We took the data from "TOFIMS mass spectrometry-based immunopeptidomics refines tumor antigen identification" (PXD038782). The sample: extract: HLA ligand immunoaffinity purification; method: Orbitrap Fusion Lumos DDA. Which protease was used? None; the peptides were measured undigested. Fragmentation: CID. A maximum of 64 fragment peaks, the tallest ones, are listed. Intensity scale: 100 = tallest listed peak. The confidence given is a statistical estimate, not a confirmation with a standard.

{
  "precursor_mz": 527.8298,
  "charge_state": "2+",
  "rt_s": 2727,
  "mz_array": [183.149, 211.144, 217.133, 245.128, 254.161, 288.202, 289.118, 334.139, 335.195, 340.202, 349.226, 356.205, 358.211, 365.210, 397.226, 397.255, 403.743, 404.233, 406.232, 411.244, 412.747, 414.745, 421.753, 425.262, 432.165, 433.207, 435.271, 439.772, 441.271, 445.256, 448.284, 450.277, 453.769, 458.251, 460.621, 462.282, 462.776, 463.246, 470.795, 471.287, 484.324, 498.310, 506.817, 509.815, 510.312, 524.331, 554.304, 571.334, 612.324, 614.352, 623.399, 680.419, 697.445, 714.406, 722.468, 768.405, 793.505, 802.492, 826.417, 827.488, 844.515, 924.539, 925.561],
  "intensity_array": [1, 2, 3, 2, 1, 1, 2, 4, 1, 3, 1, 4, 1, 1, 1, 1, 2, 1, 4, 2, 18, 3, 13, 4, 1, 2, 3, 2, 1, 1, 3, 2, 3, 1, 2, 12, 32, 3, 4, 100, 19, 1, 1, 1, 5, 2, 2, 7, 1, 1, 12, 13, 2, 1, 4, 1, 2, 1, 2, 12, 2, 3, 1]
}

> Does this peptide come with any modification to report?
No, none.

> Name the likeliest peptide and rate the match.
{"LPFGRPRVL": "99%"}

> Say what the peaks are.
a2	183.149
b2	211.144
internal PF-CO	217.133
internal PF	245.128
internal RP	254.161
b3-H2O	340.202
y6^2	349.226
b3	358.211
b4-H2O	397.226
b7-H2O^2	403.743
b7-NH3^2	404.233
b7^2	412.747
b8-NH3^2	453.769
internal PFGR	458.251
b8^2	462.282
y8-NH3^2	462.776
y8^2	471.287
y4	484.324
b5-NH3	554.304
b5	571.334
y5-NH3	623.399
y6-NH3	680.419
y6	697.445
y7-NH3	827.488
y7	844.515
y8-NH3	924.539

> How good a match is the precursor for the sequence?
theoretical_mz=527.8296; error=+0.3 ppm.

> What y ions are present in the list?
y4, y6, y7 and y8.

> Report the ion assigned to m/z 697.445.
What appears at m/z 697.445 is y6, namely the last 6 residues (GRPRVL), charge 1+.